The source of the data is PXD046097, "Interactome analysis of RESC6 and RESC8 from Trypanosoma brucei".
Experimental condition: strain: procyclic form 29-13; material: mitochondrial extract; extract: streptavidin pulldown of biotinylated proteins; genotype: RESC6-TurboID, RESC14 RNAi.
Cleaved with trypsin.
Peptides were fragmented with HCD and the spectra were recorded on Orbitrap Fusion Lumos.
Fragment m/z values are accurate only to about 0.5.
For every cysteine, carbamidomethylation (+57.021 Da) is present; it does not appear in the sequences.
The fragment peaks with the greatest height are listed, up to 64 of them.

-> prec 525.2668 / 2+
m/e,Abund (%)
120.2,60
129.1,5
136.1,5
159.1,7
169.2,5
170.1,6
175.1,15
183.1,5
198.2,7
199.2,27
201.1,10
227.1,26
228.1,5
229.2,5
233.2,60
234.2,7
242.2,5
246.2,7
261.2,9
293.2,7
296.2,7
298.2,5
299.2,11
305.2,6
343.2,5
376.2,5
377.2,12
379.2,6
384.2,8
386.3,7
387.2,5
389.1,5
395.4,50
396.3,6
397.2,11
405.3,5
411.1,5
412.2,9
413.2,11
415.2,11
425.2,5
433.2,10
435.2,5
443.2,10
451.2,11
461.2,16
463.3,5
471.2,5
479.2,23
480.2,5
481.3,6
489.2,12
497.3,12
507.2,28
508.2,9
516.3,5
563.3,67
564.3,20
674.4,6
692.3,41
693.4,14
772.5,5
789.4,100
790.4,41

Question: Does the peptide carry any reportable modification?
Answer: No reportable modification.

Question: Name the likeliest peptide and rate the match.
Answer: FLPEWMAR
Match probability: 99%

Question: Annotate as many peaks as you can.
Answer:
175.1 → y1
246.2 → y2
377.2 → y3
563.3 → y4
692.3 → y5
789.4 → y6
395.4 → y6^2
261.2 → b2
229.2 → y2-17
674.4 → y5-18
772.5 → y6-17
233.2 → a2
516.3 → parent-18^2
159.1 → imm W
564.3 → y4 M+1
693.4 → y5 M+1
790.4 → y6 M+1

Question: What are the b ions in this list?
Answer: b2.

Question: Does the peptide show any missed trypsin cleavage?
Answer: None.